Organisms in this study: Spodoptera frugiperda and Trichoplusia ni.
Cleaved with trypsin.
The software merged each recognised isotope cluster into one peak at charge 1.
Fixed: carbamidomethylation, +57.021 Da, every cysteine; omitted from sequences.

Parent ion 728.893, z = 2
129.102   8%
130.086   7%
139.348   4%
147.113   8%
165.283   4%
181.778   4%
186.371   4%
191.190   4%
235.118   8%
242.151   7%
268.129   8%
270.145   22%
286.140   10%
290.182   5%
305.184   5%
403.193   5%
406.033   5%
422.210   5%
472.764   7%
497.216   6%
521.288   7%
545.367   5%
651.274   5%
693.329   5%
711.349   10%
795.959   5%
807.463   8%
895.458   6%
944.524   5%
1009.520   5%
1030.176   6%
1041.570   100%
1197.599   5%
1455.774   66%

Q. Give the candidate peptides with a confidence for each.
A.
1. SSLQPHFDLTALK: 0.99

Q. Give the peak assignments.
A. y9 at 1041.570, b3-H2O at 270.145, int. PHFDLT at 711.349, y7 at 807.463, y1-H2O at 129.102, y1 at 147.113, int. PH at 235.118, y9++ at 521.288, int. LQ at 242.151, y8++ at 472.764, y1-NH3 at 130.086, int. PHFD at 497.216, y8 at 944.524, b11 at 1197.599, y5 at 545.367

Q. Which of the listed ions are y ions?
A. y1, y5, y7, y8 and y9.

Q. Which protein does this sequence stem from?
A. Nuclear receptor-binding factor 2-like (LOC113497983, A0A7E5VZW8, Trichoplusia ni), residues 252 to 264.

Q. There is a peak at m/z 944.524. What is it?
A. The m/z 944.524 peak is y8, meaning the last 8 residues (HFDLTALK), charge 1+.

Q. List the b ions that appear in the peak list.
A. b11.